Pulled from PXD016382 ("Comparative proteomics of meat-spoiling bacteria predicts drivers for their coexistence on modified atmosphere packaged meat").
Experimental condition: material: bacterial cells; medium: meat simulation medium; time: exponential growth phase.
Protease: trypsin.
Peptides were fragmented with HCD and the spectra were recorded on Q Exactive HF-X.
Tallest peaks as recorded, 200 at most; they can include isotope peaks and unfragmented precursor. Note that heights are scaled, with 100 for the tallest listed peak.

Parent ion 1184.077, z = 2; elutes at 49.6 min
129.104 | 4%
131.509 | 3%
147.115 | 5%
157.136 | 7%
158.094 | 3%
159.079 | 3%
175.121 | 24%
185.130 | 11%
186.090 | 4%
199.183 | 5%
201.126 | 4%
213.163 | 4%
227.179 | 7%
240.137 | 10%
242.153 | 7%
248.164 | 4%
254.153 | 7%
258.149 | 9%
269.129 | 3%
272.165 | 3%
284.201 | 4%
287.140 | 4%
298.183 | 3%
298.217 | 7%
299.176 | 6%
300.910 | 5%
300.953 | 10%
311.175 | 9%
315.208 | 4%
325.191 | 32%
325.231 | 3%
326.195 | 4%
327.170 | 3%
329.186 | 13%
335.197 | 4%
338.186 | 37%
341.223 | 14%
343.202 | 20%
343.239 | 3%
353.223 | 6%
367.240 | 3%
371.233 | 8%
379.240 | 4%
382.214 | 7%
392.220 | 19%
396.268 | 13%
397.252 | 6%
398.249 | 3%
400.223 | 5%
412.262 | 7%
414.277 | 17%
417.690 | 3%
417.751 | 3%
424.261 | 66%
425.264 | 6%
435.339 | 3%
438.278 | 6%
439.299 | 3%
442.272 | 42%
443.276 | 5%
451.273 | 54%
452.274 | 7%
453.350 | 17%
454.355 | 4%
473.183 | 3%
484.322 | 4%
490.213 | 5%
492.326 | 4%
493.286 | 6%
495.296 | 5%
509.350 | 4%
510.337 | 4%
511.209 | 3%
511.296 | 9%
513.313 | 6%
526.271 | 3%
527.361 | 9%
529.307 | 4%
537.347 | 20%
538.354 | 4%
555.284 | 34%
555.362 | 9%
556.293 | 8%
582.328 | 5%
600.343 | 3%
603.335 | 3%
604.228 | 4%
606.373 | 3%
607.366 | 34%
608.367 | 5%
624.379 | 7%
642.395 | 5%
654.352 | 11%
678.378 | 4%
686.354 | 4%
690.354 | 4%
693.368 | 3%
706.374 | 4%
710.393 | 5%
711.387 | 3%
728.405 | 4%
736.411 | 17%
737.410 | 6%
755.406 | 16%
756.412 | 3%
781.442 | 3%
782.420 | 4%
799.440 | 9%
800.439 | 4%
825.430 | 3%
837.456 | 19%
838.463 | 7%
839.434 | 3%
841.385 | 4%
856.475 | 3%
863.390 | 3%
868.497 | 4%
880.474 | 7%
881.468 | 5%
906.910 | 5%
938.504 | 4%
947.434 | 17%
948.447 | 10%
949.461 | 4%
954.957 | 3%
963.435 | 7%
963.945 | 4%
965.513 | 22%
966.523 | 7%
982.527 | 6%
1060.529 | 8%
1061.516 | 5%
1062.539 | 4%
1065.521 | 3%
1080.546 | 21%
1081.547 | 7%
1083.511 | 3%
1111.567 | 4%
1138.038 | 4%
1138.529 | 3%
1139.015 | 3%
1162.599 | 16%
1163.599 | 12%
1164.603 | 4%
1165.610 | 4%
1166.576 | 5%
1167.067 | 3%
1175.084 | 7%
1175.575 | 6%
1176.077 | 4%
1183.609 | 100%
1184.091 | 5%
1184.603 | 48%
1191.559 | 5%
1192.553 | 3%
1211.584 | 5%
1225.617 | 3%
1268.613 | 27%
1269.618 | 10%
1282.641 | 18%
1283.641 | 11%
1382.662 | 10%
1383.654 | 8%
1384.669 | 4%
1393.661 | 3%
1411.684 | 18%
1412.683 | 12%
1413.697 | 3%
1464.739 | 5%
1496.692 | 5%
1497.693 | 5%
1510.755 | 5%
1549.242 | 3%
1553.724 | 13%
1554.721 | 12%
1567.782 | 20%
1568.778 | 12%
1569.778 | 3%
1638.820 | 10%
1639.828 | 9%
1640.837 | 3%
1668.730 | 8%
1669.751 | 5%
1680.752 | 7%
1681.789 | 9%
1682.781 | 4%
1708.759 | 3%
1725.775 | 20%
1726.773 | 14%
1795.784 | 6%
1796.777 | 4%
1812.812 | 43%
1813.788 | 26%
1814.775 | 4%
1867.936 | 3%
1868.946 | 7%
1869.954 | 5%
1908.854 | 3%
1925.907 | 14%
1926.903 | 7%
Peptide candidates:
#1 ALGTVISGN[+0.9840]GNNGMDQTEGVIYR - 98%
Chemical formula: C98H159N29O37S | Theoretical neutral mass: 2366.1172 Da
Ions assigned:
157.14,a2+
158.09,y1-NH3+
159.08,internal GT
175.12,y1+
185.13,b2+
201.13,internal TV
213.16,internal VI
240.14,internal GTV-H2O
242.15,b3+
254.15,internal LGT-H2O
258.15,internal GTV
272.17,internal LGT
315.21,a4+
325.19,b4-H2O+
326.20,b4-H2O+ 13C
338.19,y2+
343.20,b4+
371.23,internal LGTV
414.28,a5+
424.26,b5-H2O+
425.26,b5-H2O+ 13C
442.27,b5+
443.28,b5+ 13C
451.27,y3+
452.27,y3+ 13C
527.36,a6+
537.35,b6-H2O+
538.35,b6-H2O+ 13C
555.36,b6+
607.37,y5+
608.37,y5+ 13C
624.38,b7-H2O+
642.40,b7+
736.41,y6+
737.41,y6+ 13C
837.46,y7+
838.46,y7+ 13C
863.39,y16++
906.91,y17++
963.44,y18++
963.95,y18++ 13C
965.51,y8+
966.52,y8+ 13C
1062.54,y9-H2O+
1080.55,y9+
1081.55,y9+ 13C
1083.51,y21-NH3++
1175.08,prec-H2O++
1211.58,y10+
1268.61,y11+
1269.62,y11+ 13C
1382.66,y12+
1383.65,y12+ 13C
1384.67,y12+ 13C2
1496.69,y13+
1497.69,y13+ 13C
1553.72,y14+
1554.72,y14+ 13C
1668.73,y15+
1708.76,y16-NH3+
1725.78,y16+
1726.77,y16+ 13C
1795.78,y17-NH3+
1796.78,y17-NH3+ 13C
1812.81,y17+
1908.85,y18-NH3+
1925.91,y18+
1926.90,y18+ 13C